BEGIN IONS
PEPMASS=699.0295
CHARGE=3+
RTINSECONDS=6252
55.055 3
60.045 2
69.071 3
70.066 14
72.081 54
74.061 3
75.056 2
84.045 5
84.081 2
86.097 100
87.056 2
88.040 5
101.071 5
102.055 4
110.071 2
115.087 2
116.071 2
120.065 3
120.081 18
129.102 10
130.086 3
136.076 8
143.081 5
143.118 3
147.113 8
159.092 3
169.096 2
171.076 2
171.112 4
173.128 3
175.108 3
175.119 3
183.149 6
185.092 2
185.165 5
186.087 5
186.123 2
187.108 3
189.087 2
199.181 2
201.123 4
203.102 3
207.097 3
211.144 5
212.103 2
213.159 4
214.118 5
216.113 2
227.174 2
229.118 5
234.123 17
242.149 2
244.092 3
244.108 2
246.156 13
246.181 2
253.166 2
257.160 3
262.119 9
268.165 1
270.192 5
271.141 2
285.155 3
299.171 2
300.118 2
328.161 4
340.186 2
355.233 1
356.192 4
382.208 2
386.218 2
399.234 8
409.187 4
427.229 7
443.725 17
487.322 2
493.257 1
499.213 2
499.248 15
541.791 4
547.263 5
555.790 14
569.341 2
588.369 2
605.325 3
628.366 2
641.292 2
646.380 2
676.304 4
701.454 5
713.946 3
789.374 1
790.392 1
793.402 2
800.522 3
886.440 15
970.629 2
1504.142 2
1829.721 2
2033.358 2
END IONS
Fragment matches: 175.119 y1; 246.156 y2; 547.263 y4; 676.304 y5; 886.440 y7; 443.725 y7 2+; 493.257 y8 2+; 270.192 b2; 499.248 b9 2+; 555.790 b10 2+; 605.325 b11 2+; 253.166 b2-NH3; 143.118 internal-LG-CO; 171.112 internal-LG; 183.149 internal-PL-CO; 185.165 internal-IV-CO; 186.087 internal-GQ; 201.123 internal-DL-CO; 211.144 internal-PL; 213.159 internal-IV; 229.118 internal-DL; 242.149 internal-QI; 299.171 internal-LGQ; 340.186 internal-PLE; 641.292 internal-PLEWD; 70.066 immonium P; 72.081 immonium V; 84.045 immonium E-H2O; 86.097 immonium L/I; 88.040 immonium D; 101.071 immonium Q; 102.055 immonium E; 159.092 immonium W
Leading candidate: LRPC(+57.02)GDLGQIVPLEWDAR, 99%
Molecular formula: C92H147N27O27S
Calculated mass: 2094.0680 Da
Intensity explained: 60%
Source protein: NADH dehydrogenase (Ubiquinone) 1 alpha subcomplex 9 (CNAG_00978, J9VRC3)
Position in protein: 100-117
Organism: Cryptococcus neoformans
Precursor neutral mass: 2094.067 Da
Residues the ladder does not order: L1-R2, P3-Q9, P12-L13, W15-D16
Apparently also in the isolation window: AAAGGVGLVLTQIVK/2 at m/z 698.93, with 143.081 b2; 147.113 y1; 214.118 b3; 246.181 y2; 271.141 b4; 328.161 b5; 427.229 b6; 487.322 y4; 588.369 y5; 701.454 y6; 800.522 y7; 970.629 y9

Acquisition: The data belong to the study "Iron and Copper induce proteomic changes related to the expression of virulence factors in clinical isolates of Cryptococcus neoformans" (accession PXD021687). Sample from Cryptococcus neoformans VNI. Experimental condition: strain: clinical isolate 2807 (VNI); material: cytoplasmic protein extract of yeast cells; medium: minimal medium. The protease here was trypsin. The peptides were measured on Q Exactive HF.